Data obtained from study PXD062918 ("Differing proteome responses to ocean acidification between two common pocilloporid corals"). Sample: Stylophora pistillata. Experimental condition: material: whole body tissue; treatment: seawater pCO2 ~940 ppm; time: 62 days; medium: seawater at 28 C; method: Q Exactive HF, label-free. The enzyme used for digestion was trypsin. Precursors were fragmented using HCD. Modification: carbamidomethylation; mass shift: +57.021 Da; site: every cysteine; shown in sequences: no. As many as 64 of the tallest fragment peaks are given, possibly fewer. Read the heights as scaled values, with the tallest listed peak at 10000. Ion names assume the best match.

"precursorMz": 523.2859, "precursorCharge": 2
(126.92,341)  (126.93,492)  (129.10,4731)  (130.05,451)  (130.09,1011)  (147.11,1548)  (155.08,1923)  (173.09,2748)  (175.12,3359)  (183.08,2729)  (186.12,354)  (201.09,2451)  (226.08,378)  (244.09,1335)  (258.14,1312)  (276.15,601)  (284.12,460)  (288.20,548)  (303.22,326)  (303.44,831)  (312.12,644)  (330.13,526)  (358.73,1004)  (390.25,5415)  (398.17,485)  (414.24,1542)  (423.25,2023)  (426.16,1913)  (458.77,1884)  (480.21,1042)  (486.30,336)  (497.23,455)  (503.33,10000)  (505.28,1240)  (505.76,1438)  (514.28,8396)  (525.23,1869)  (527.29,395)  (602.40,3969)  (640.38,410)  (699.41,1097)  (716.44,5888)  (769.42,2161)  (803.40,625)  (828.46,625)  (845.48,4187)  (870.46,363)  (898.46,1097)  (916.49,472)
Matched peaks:
| m/z | ion |
|---|---|
| 175.12 | y1 +R |
| 303.22 | y2 +K |
| 390.25 | y3 +S |
| 503.33 | y4 +L |
| 602.40 | y5 +V |
| 716.44 | y6 +N |
| 358.73 | y6²⁺ |
| 845.48 | y7 +E |
| 423.25 | y7²⁺ |
| 458.77 | y8²⁺ +A |
| 201.09 | b2 +EA |
| 330.13 | b3 +E |
| 486.30 | y4-NH3 |
| 699.41 | y6-NH3 |
| 828.46 | y7-NH3 |
| 414.24 | y7-H2O²⁺ |
| 183.08 | b2-H2O |
| 312.12 | b3-H2O |
| 426.16 | b4-H2O |
| 525.23 | b5-H2O |
| 173.09 | a2 |
| 514.28 | precursor-H2O²⁺ |
| 226.08 | EN-H2O internal |
| 244.09 | EN internal |
ID: EAENVLSKR (confidence 99%)
Mods: none; Elemental formula: C43H76N14O16; Bonds covered: 8 of 8; From protein: Kelch-like protein 12 (klhl12, A0A2B4SW58); Species: Stylophora pistillata; Measured neutral mass: 1044.557 Da